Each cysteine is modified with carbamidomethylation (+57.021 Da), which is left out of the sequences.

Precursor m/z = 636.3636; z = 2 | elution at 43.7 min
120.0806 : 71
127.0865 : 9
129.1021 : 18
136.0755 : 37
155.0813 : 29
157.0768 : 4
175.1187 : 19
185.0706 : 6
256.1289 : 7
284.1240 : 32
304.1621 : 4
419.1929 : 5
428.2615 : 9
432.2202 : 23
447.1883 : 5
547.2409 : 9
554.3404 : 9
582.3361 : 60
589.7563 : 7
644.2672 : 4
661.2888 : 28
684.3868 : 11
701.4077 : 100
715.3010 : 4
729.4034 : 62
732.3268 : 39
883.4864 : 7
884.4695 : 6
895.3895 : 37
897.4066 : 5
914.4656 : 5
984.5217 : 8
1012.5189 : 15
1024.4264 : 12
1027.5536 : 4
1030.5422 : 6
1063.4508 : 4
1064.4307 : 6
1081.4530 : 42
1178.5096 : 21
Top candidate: KLAELEEALQK
Confidence: possible, 55%
Neutral mass: 1270.713 Da
Ion assignments: 129.1021 (y1-H2O), 684.3868 (b6), 884.4695 (b8), 1012.5189 (y9-H2O), 1030.5422 (y9)

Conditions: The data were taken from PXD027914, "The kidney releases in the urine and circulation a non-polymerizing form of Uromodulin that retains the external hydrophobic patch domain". Taxonomy: Homo sapiens. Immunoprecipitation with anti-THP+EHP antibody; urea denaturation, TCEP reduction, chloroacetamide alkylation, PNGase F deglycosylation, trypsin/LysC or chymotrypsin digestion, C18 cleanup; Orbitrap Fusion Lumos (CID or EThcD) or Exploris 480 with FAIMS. Sample details: material: urine; method: Orbitrap Exploris 480, FAIMS 3 compensation voltages, 180 min gradient. The peptides come from proteins digested with trypsin. Peptides were fragmented with HCD.